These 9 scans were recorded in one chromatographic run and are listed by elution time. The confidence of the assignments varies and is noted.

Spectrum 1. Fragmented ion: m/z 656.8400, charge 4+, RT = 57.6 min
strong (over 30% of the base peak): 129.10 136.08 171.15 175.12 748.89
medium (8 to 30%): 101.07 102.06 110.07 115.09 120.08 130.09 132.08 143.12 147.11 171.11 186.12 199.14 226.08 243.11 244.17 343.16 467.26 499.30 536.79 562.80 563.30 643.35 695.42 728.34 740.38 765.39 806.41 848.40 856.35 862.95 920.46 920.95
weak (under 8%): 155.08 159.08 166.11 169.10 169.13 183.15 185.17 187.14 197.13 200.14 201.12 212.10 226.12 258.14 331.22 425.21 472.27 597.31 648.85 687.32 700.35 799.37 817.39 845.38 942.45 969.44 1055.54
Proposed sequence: VVNQGTGKDLDPNNVIIEQEERR picked at isotope +1
Probability correct: 65%
Other contenders: VVN[Deamidated]QGTGKDLDPNNVIIEQEERR (prob. 15%); VVNQ[Deamidated]GTGKDLDPNNVIIEQEERR (prob. 10%)
Protein match: Zinc finger CCHC domain-containing protein 17 (ZCCHC17, Q9NP64)
Neutral mass: 2623.331 Da (M+1 peak)
Ions assigned (best match):
* 748.89 = y12++
* 171.15 = a2+
* 175.12 = y1+
* 199.14 = b2+
* 920.46 = y15++
* 862.95 = y14++
* 102.06 = immonium E
* 806.41 = y13++
* 740.38 = y12-NH3++
* 101.07 = immonium Q
* 536.79 = y8++
* 643.35 = y10++
* 331.22 = y2+
* 1055.54 = y8-NH3+
* 166.11 = y2++
* 425.21 = int. PNNV

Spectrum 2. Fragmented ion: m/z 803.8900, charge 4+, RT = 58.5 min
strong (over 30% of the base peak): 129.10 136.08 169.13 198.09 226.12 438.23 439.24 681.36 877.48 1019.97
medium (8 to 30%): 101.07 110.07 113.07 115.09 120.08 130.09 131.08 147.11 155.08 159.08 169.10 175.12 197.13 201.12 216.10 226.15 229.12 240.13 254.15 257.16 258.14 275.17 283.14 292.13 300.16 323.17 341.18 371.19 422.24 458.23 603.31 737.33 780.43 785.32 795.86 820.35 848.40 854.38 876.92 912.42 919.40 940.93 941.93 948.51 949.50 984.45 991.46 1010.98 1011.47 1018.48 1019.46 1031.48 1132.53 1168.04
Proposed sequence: ASGANYSFHKESGRFQDVGPQAPVGSVYQK picked at isotope +1
Probability correct: 85%
Other contenders: ASGANYSFHKESGRFQDVGPQ[Deamidated]APVGSVYQK (prob. 5%)
Explained intensity: 69%
Protein match: Drebrin-like protein (DBNL, Q9UJU6)
Neutral mass: 3211.531 Da (M+1 peak)
Order not shown by the fragments: A1-S2, A4-D17, P20-Q21, G25-V27
Ions assigned (best match):
* 877.48 = y8+
* 681.36 = y6+
* 136.08 = immonium Y
* 169.13 = int. PV-CO
* 129.10 = y1-H2O+
* 439.24 = y8++
* 438.23 = y3+
* 1019.97 = b19++
* 226.12 = int. PQ
* 198.09 = b3-H2O+
* 780.43 = y7+
* 948.51 = y9+
* 131.08 = a2+
* 110.07 = immonium H
* 159.08 = b2+
* 147.11 = y1+
* 197.13 = int. PV
* 941.93 = b17++
* 292.13 = int. YQ
* 991.46 = b18++
* 155.08 = int. GP
* 101.07 = immonium Q
* 1132.53 = b21++
* 130.09 = y1-NH3+
* 216.10 = b3+
* 258.14 = y2-NH3+
* 275.17 = y2+
* 254.15 = int. VGP
* 1168.04 = b22++
* 120.08 = immonium F
* 257.16 = y2-H2O+
* 603.31 = int. PVGSVY
* 169.10 = int. AP
* 341.18 = y6++
* 283.14 = int. GPQ

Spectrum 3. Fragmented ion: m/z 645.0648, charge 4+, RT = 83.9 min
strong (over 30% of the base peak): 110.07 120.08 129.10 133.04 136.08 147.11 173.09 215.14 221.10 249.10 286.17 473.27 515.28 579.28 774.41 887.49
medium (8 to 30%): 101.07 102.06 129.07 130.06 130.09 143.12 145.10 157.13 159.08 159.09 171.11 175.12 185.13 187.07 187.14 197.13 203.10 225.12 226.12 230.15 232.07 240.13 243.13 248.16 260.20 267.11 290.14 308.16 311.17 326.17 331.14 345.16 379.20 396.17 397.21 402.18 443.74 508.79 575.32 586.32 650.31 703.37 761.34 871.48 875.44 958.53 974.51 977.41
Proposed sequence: EHFEKWGTLTDC[Carbamidomethyl]VVMRDPQTK
Probability correct: 90%
Explained intensity: 34%
Protein match: Heterogeneous nuclear ribonucleoprotein A3 (HNRNPA3, P51991)
Neutral mass: 2576.230 Da
Order not shown by the fragments: E1-H2, F3-V13, M15-D17, P18-Q19
Ions assigned:
* 129.10 = y1-H2O+
* 249.10 = b2-H2O+
* 473.27 = y4+
* 120.08 = immonium F
* 147.11 = y1+
* 110.07 = immonium H
* 133.04 = immonium C(cam)
* 159.09 = immonium W
* 267.11 = b2+
* 130.09 = y1-NH3+
* 248.16 = y2+
* 396.17 = b3-H2O+
* 101.07 = immonium Q
* 102.06 = a1+
* 345.16 = int. WGT
* 974.51 = y8+
* 875.44 = y7+
* 230.15 = y2-H2O+

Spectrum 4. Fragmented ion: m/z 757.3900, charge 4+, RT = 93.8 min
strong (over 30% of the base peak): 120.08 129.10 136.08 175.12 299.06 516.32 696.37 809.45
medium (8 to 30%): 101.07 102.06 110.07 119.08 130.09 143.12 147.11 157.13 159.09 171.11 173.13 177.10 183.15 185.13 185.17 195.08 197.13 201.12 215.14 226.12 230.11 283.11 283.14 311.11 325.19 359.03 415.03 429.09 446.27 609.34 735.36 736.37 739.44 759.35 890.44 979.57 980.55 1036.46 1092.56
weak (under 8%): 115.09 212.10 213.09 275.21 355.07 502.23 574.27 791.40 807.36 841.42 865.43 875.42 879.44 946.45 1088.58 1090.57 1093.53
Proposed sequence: TQTGFKGDSGGPLVC[Carbamidomethyl]KDVAQGILSYGNKK picked at isotope +1
Probability correct: 80%
Other contenders: TQTGFKGDSGGPLVC[Carbamidomethyl]KDVAQ[Deamidated]GILSYGNKK (prob. 10%)
Protein match: Granzyme H (GZMH, P20718)
Neutral mass: 3025.531 Da (M+1 peak)
Ions assigned (best match):
* 129.10 = y1-H2O+
* 136.08 = immonium Y
* 120.08 = immonium F
* 696.37 = y6+
* 809.45 = y7+
* 230.11 = b2+
* 147.11 = y1+
* 101.07 = immonium Q
* 609.34 = y5+
* 130.09 = y1-NH3+
* 446.27 = y4+
* 325.19 = int. GGPL
* 212.10 = b2-H2O+
* 213.09 = b2-NH3+
* 275.21 = y2+

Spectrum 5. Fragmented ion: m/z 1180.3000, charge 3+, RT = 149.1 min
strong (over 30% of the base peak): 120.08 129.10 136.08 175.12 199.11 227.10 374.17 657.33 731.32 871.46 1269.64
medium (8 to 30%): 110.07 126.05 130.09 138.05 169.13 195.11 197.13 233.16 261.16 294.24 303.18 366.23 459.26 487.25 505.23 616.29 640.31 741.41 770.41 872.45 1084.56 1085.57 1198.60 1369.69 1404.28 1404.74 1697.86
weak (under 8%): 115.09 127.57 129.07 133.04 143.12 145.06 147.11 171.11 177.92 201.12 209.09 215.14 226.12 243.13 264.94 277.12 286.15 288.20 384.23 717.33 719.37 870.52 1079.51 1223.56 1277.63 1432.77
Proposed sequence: PEFLEDPSVLTKDKLKSELVANNVTLPAGEQR picked at isotope +1
Probability correct: 90%
Explained intensity: 72%
Protein match: Lamina-associated polypeptide 2, isoform alpha (TMPO, P42166)
Neutral mass: 3537.878 Da (M+1 peak)
Order not shown by the fragments: P1-E2, P7-K16, S17-E18, N23-V24, P27-E30
Ions assigned:
* 227.10 = b2+
* 374.17 = b3+
* 657.33 = y6+
* 871.46 = y8+
* 731.32 = b6+
* 120.08 = immonium F
* 1269.64 = y12+
* 199.11 = a2+
* 175.12 = y1+
* 303.18 = y2+
* 770.41 = y7+
* 1198.60 = y11+
* 1697.86 = y16+
* 616.29 = b5+
* 487.25 = b4+
* 233.16 = int. FL-CO
* 1404.28 = y26++
* 1085.57 = b19++
* 261.16 = int. FL
* 1084.56 = y10+
* 505.23 = int. FLED
* 197.13 = int. LT-H2O
* 459.26 = a4+
* 741.41 = y14++
* 640.31 = y6-NH3+
* 226.12 = int. PAG
* 1432.77 = b26-NH3++
* 286.15 = y2-NH3+
* 215.14 = int. LT
* 201.12 = int. VT
* 129.07 = int. AG
* 277.12 = int. EF
* 171.11 = int. VA
* 143.12 = int. VA-CO
* 243.13 = int. LE
* 209.09 = b2-H2O+

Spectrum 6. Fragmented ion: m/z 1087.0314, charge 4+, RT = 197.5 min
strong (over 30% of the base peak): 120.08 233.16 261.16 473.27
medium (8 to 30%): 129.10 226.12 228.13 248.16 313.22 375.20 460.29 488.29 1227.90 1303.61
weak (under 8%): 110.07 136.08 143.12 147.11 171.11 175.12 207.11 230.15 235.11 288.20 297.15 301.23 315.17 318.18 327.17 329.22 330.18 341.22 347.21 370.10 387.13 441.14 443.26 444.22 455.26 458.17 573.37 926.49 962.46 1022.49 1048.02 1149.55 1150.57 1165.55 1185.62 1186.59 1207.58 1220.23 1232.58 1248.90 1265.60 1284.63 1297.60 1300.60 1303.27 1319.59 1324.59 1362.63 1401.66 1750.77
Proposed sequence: LFIGGLSFETTDDSLREHFEKWGTLTDC[Carbamidomethyl]VVM[Oxidation]RDPQTK
Probability correct: 60%
Neutral mass: 4344.096 Da
Ions assigned:
* 233.16 = a2+
* 120.08 = immonium F
* 261.16 = b2+
* 473.27 = y4+
* 228.13 = y4-H2O++
* 129.10 = y1-H2O+
* 248.16 = y2+
* 226.12 = int. PQ
* 488.29 = b5+
* 460.29 = a5+
* 375.20 = int. FIGG
* 207.11 = int. SF-CO
* 147.11 = y1+
* 341.22 = int. IGGL
* 171.11 = int. IG
* 315.17 = int. GGLS
* 327.17 = int. PQT
* 455.26 = y4-H2O+
* 1248.90 = y31+++
* 110.07 = immonium H
* 444.22 = int. EKW
* 318.18 = int. FIG
* 143.12 = int. IG-CO
* 1232.58 = y20++
* 235.11 = int. SF
* 230.15 = y2-H2O+

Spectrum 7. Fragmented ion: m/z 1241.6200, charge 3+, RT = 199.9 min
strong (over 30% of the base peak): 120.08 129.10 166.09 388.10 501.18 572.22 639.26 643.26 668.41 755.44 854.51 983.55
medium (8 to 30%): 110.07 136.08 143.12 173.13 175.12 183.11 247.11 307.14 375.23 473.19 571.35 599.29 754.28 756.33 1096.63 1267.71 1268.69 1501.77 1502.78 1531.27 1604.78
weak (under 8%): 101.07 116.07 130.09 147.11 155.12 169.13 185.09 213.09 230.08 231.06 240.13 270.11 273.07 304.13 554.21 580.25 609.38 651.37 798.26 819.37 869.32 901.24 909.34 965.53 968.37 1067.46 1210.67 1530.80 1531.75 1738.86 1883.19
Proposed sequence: VM[Oxidation]GPDFGYVTRGPQTGGISGLDSFGNLEVSPPVTVR
Probability correct: 90%
Explained intensity: 41%
Protein match: Protein-arginine deiminase type-4 (PADI4, Q9UM07)
Neutral mass: 3721.838 Da
Order not shown by the fragments: V1-M2, P4-F6, G7-F24, P32-V33, T34-V35
Ions assigned:
* 668.41 = y6+
* 755.44 = y7+
* 854.51 = y8+
* 983.55 = y9+
* 120.08 = immonium F
* 175.12 = y1+
* 1267.71 = y12+
* 136.08 = immonium Y
* 1096.63 = y10+
* 247.11 = b2+
* 571.35 = y5+
* 375.23 = y3+
* 183.11 = b2-CH4SO+
* 599.29 = b6-CH4SO+
* 1604.78 = b15-H2O+
* 1738.86 = y34++
* 240.13 = b3-CH4SO+
* 304.13 = b3+
* 651.37 = y6-NH3+
* 1530.80 = y30++
* 1210.67 = y11+
* 101.07 = immonium Q
* 270.11 = int. GPD
* 965.53 = y9-H2O+
* 819.37 = b8-CH4SO+

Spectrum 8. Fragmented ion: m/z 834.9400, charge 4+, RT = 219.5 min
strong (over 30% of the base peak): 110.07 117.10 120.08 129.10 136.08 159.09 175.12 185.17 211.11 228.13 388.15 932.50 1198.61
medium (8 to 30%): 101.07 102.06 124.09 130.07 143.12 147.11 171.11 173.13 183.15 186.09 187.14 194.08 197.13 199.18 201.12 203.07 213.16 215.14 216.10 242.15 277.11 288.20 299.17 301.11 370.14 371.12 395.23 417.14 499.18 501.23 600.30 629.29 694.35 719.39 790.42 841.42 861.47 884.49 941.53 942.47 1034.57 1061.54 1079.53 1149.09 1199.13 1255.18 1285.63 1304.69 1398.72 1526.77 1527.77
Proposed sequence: VQSDGQIVLVDDWIKLQISHEAAAC[Carbamidomethyl]ITGLR picked at isotope +1
Probability correct: 85%
Other contenders: VQSDGQ[Deamidated]IVLVDDWIKLQISHEAAAC[Carbamidomethyl]ITGLR (prob. 5%)
Explained intensity: 46%
Protein match: ATP-dependent RNA helicase A (DHX9, Q08211)
Neutral mass: 3335.731 Da (M+1 peak)
Order not shown by the fragments: V1-Q2, S3-I7, L9-V10, D11-I14, K15-L16, C25-G28
Ions assigned (best match):
* 110.07 = immonium H
* 228.13 = b2+
* 159.09 = immonium W
* 175.12 = y1+
* 388.15 = int. QSDG
* 932.50 = y9+
* 211.11 = b2-NH3+
* 1198.61 = y11+
* 1061.54 = y10+
* 861.47 = y8+
* 1285.63 = y12+
* 884.49 = y16++
* 288.20 = y2+
* 790.42 = y7+
* 101.07 = immonium Q
* 1255.18 = y22++
* 301.11 = int. DGQ
* 1149.09 = y20++
* 299.17 = int. GQI
* 719.39 = y6+
* 102.06 = immonium E
* 417.14 = int. DDW
* 1398.72 = y13+
* 1527.77 = y14+ iso1
* 1526.77 = y14+
* 1304.69 = y23++

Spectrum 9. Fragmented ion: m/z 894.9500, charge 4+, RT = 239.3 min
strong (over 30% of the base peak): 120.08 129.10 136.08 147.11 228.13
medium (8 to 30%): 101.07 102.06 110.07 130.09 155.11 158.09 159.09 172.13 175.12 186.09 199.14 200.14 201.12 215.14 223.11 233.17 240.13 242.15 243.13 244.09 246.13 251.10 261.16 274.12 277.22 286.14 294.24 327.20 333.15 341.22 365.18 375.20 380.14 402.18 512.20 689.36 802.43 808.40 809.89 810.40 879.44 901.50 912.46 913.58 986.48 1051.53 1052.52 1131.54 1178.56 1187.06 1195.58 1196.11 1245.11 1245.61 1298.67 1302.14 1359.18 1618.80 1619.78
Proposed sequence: GDLENAFLNLVQC[Carbamidomethyl]IQNKPLYFADRLYDSMK picked at isotope +1
Probability correct: 80%
Neutral mass: 3575.771 Da (M+1 peak)
Ions assigned:
* 120.08 = immonium F
* 129.10 = y1-H2O+
* 136.08 = immonium Y
* 147.11 = y1+
* 1618.80 = y13+
* 375.20 = int. FLN
* 1245.61 = y10+
* 365.18 = y3+
* 286.14 = b3+
* 333.15 = int. NAF
* 130.09 = y1-NH3+
* 101.07 = immonium Q
* 912.46 = y7+
* 102.06 = immonium E
* 341.22 = int. LNL
* 1187.06 = y19-NH3++
* 986.48 = y16-NH3++
* 512.20 = b5-NH3+
* 810.40 = y13++ iso1
* 1245.11 = y20++
* 327.20 = int. NLV
* 1131.54 = y18++
* 1195.58 = y19++
* 809.89 = y13++
* 402.18 = int. QC[Carbamidomethyl]I
* 1051.53 = y17++

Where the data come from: Origin (species): Homo sapiens. Nuclear protein extracts of untreated PBMCs, split into four fractions, digested and analysed by LC-MS/MS on a Q Exactive high-resolution mass spectrometer. The sample: material: peripheral blood mononuclear cells; treatment: untreated control; extract: nuclear proteins; method: Q Exactive LC-MS/MS. Digested with trypsin. How were the ions fragmented? By HCD.